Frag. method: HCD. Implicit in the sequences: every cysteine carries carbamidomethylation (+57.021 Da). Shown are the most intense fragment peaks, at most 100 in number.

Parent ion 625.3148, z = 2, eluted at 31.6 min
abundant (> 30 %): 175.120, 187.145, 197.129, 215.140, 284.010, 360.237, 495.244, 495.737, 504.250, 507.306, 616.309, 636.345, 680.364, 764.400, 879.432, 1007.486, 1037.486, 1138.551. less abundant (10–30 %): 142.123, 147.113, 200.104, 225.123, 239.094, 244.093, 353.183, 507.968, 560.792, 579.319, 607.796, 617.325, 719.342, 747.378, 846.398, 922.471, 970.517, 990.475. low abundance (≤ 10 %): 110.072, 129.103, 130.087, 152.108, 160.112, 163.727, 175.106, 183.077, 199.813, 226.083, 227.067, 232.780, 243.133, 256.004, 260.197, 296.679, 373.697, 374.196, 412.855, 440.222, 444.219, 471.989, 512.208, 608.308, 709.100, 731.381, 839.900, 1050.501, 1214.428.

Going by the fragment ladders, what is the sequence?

Neutral precursor mass: 1248.615 Da, from m/z 625.3148 at charge 2+.

In the y series, reading runs from the C-terminus and begins at water plus a proton (19.018):
y1 175.120: +156.102 = R
y3 360.237: +185.117 = maybe G + K; order not shown
y4 507.306: +147.069 = F
y5 636.345: +129.039 = E
y6 764.400: +128.055 = Q
y7 879.432: +115.032 = D
y8 1007.486: +128.054 = Q
Whole peptide (MH+) minus the last y ion: 242.14 = maybe E + L/I, or K + N; order not shown

These singly charged ions give only part of the sequence: [gap 242.14]QDQEF[gap 185.117]R.

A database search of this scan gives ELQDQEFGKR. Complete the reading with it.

242.14 Da is EL, whose residues add up to 242.127.
185.117 Da is GK, whose residues add up to 185.116.
The whole peptide comes to 1248.610 Da, against 1248.615 measured.

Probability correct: 99%
Marked peaks:
175.120 y1
360.237 y3
507.306 y4
636.345 y5
764.400 y6
879.432 y7
440.222 y7^2
1007.486 y8
504.250 y8^2
560.792 y9^2
243.133 b2
747.378 y6-17
373.697 y6-18^2
374.196 y6-17^2
990.475 y8-17
495.244 y8-18^2
495.737 y8-17^2
225.123 b2-18
353.183 b3-18
215.140 a2
616.309 parent-18^2
244.093 QD internal